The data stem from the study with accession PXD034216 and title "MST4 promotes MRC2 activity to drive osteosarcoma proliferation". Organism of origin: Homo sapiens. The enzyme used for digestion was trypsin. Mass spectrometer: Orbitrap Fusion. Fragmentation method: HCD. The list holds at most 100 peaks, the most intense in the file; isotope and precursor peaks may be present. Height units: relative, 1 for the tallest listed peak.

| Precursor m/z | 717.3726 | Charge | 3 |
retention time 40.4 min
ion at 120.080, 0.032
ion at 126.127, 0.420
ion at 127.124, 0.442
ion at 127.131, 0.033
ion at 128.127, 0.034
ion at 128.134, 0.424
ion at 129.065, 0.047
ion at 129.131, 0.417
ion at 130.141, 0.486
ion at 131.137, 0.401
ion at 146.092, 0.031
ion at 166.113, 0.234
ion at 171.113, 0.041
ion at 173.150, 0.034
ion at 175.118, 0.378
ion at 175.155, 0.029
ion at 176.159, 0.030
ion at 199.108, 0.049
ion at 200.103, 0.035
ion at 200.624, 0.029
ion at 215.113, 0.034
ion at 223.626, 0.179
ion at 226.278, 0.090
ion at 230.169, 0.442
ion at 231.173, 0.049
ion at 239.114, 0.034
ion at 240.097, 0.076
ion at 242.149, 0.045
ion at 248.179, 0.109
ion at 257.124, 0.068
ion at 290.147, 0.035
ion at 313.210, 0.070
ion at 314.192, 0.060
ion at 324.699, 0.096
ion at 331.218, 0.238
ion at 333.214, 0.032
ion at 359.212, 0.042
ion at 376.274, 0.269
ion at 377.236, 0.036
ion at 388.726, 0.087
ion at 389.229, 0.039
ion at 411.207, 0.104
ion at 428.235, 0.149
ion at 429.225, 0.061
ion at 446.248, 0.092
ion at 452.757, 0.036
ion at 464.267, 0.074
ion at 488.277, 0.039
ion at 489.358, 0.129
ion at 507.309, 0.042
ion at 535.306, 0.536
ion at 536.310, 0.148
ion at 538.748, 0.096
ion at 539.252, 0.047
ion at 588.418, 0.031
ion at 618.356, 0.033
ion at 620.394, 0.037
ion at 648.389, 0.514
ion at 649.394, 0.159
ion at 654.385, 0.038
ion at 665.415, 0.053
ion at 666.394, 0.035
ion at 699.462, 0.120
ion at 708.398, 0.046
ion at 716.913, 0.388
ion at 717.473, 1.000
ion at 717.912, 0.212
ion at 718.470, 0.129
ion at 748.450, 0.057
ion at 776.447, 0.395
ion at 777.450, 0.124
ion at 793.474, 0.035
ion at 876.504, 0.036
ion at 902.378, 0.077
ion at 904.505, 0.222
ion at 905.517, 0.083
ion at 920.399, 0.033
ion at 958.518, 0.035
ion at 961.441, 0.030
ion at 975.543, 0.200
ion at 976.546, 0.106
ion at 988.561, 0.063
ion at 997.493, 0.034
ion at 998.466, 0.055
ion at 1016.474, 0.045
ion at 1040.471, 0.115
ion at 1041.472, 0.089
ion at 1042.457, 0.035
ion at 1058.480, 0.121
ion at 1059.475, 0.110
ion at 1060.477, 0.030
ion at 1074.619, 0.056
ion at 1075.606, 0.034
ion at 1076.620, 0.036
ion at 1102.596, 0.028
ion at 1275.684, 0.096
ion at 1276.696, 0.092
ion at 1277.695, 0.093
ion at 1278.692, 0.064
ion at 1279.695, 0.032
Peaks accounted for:
175.118: y1 +R
331.218: y2 +R
166.113: y2++
446.248: y3 +N(deam)
223.626: y3++
538.748: y9++
377.236: b1 +(tmt)-F
464.267: b2 +S
535.306: b3 +A
648.389: b4 +L
776.447: b5 +Q
904.505: b6 +Q
975.543: b7 +A
1074.619: b8 +V
313.210: y2-H2O
314.192: y2-NH3
428.235: y3-H2O
215.113: y3-NH3++
1058.480: y9-H2O
958.518: b7-NH3
507.309: a3
620.394: a4
748.450: a5
171.113: int. AV
199.108: int. PT
200.103: int. QA
242.149: int. LQ
257.124: int. QQ
120.080: immonium F
230.169: intact tag
126.127: tag reporter
127.124: tag reporter
127.131: tag reporter
128.127: tag reporter
128.134: tag reporter
129.131: tag reporter
130.141: tag reporter
131.137: tag reporter
231.173: intact tag isotope
536.310: b3 isotope
539.252: y9++ isotope
649.394: b4 isotope
777.450: b5 isotope
976.546: b7 isotope
1059.475: y9-H2O isotope
1060.477: y9-H2O 2nd isotope
Leading candidate: (tmt)-FSALQQAVPTESTDN(deam)RR, probability 0.99
Modified residues: a TMT 6/10/11-plex tag on the N-terminus and deamidation on N15
Formula: C88[13C]4H149N26[15N]O32
Mass error: -0.3 ppm
Explained intensity: 63%
Cleavages seen: 11 of 16
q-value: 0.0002
Source protein: Eukaryotic translation initiation factor 4 gamma 1 (EIF4G1, Q04637)
Taxon: Homo sapiens
Neutral mass: 2149.096 Da